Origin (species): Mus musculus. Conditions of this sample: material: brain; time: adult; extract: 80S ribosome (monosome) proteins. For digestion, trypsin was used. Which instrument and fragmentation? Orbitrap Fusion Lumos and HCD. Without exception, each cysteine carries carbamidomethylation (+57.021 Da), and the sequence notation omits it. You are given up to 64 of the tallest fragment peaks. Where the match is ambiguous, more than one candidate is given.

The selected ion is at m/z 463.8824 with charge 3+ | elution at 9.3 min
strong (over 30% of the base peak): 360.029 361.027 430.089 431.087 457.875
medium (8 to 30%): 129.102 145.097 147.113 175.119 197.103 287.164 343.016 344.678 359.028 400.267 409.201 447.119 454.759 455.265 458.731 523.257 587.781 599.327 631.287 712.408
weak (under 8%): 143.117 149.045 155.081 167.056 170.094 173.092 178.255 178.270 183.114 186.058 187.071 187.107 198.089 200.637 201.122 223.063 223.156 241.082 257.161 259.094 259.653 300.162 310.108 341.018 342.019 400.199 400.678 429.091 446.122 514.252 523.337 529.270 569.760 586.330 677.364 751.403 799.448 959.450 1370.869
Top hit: QSEEVEDGGGARR
Certainty: very strong, 99%
Mods: none | Molecular formula: C53H88N20O24 | Precursor mass error: -1.9 ppm | Bonds covered: 8 of 12 | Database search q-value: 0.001 | Protein: Long-chain-fatty-acid--CoA ligase 6 (Acsl6, Q91WC3) | Protein positions: 60-72 | Protein's organism: Mus musculus | Neutral mass: 1388.625 Da
Assignments: parent-H2O 3+ (457.875), y6 2+ (287.164), y1 (175.119), y8 2+ (409.201), y9 2+ (458.731), y12 2+ (631.287), y10 2+ (523.257), y11 2+ (587.781), y7 2+ (344.678), y8-H2O 2+ (400.199), y8-NH3 2+ (400.678), y10-H2O 2+ (514.252), b2-H2O (198.089)